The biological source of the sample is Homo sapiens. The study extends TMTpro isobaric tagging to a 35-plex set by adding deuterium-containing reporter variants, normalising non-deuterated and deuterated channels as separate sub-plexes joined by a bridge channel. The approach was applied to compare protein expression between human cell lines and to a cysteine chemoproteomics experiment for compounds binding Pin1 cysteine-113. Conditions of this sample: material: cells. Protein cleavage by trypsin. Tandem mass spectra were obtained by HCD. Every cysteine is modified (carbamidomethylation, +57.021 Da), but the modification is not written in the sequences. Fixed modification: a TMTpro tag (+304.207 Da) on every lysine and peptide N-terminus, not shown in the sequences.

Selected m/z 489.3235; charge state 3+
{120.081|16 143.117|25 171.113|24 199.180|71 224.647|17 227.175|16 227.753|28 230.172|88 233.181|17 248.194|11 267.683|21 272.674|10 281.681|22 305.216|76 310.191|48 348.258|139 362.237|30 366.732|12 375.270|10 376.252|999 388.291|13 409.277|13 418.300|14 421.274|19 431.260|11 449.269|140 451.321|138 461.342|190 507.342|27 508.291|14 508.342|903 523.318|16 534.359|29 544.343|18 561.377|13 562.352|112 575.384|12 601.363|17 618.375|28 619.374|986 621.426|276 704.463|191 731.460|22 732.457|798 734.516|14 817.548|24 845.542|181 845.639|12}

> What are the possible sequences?
GSIGLLLGK
Conf.: high

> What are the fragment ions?
143.117,internal IG-CO
171.113,internal IG
199.180,internal LL-CO
227.175,internal LL
305.216,tag ion
362.237,b1
421.274,a2
431.260,b2-H2O
449.269,b2
451.321,y1
508.342,y2
534.359,a3
544.343,b3-H2O
562.352,b3
601.363,b4-H2O
619.374,b4
621.426,y3
704.463,a5
732.457,b5
734.516,y4
817.548,a6
845.542,b6

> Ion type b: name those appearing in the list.
b1, b2, b3, b4, b5 and b6.

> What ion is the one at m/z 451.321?
The ion observed at m/z 451.321 is y1. It represents the last residue (K), charge 1+.